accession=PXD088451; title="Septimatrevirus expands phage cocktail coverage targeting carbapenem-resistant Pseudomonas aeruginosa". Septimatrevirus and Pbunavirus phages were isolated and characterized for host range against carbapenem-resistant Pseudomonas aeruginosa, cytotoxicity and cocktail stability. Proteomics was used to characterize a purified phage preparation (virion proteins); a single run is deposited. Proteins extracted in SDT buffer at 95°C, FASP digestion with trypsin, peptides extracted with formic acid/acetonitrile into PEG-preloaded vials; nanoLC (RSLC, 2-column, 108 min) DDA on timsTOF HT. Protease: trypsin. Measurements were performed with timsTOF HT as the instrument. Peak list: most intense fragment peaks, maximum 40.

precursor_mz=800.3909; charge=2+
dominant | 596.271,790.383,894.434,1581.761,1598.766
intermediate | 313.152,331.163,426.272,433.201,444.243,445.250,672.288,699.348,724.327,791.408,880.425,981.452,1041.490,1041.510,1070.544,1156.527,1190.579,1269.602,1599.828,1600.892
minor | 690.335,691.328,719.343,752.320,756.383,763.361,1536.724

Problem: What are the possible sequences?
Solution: TTQLDFGLQYNGDK
P(correct): 0.99

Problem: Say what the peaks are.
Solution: 894.434 [y8], 596.271 [y5], 1269.602 [y11], 699.348 [y12++], 724.327 [y6], 313.152 [b3-H2O], 1156.527 [y10], 1041.490 [y9], 331.163 [b3], 444.243 [b4], 433.201 [y4], 690.335 [y12-H2O++], 763.361 [b7]

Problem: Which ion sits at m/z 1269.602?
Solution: Ion y11 is the peak at m/z 1269.602: the last 11 residues (LDFGLQYNGDK), charge 1+.